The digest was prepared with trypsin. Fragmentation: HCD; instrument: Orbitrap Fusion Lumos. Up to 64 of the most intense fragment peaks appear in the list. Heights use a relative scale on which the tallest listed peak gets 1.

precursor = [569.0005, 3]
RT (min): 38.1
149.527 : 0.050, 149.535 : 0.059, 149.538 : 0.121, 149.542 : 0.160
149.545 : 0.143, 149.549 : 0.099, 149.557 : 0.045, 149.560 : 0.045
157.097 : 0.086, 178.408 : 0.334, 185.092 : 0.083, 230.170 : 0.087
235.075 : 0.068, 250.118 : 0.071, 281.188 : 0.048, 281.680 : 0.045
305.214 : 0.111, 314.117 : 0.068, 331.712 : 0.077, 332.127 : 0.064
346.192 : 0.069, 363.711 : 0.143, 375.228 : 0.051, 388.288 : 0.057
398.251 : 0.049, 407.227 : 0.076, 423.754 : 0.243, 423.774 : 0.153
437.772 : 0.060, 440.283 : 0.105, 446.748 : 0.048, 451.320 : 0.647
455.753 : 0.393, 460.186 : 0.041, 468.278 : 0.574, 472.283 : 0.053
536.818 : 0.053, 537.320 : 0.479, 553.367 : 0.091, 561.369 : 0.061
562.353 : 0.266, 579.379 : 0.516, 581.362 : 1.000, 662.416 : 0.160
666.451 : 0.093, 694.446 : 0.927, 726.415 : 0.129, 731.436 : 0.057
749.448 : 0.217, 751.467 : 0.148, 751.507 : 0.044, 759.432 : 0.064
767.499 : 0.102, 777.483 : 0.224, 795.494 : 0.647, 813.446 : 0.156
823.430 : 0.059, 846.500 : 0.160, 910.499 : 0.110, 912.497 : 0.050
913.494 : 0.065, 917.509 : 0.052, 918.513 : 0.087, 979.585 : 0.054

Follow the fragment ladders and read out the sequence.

Taking the precursor at m/z 569.0005 with its charge of 3+, we get a neutral mass of 1703.980 Da.

y series, C-terminal residue first, counted from water plus a proton (19.018):
y1 451.320: +432.302 = K(+304.21)
y2 579.379: +128.059 = Q
y3 726.415: +147.036 = M(+15.99)
y4 813.446: +87.031 = S
y5 910.499: +97.053 = P
Taking the last y ion from MH+ leaves 794.49 = an unassigned stretch

Here is the b series, read from the N-terminus and starting from a proton (1.007):
b1 468.278: +467.271 = Y with the terminal +304.21
b2 581.362: +113.084 = L/I
b3 694.446: +113.084 = L/I
b4 795.494: +101.048 = T
b6 979.585: +184.091 = a gap (could be P + S, in either order)
From the final b ion to the whole peptide (MH+ minus water): 707.39 = an unassigned stretch

Peptide match (tmtpro)-YLLTPSM(ox)QK(tmtpro); calc. mass 1703.978 Da. The steps do not tell L from I, so the letters chosen there are not shown by the ladders.

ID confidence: near certain, 99%
Ion assignments: 581.362 b2; 694.446 b3; 451.320 y1; 795.494 b4; 468.278 b1; 579.379 y2; 455.753 y5++; 562.353 y2-NH3; 423.754 y5-CH4SO++; 777.483 b4-H2O; 749.448 y4-CH4SO; 662.416 y3-CH4SO; 846.500 y5-CH4SO; 813.446 y4; 363.711 y3++; 726.415 y3; 305.214 whole tag; 910.499 y5; 440.283 a1; 767.499 a4; 666.451 a3; 553.367 a2; 157.097 internal PS-CO; 185.092 internal PS; 331.712 y3-CH4SO++; 407.227 y4++; 235.075 internal SM(ox); 314.117 internal PSM(ox)-H2O; 332.127 internal PSM(ox); 561.369 y2-H2O; 979.585 b6; 375.228 y4-CH4SO++; 446.748 y5-H2O++; 281.680 y2-NH3++; 460.186 internal PSM(ox)Q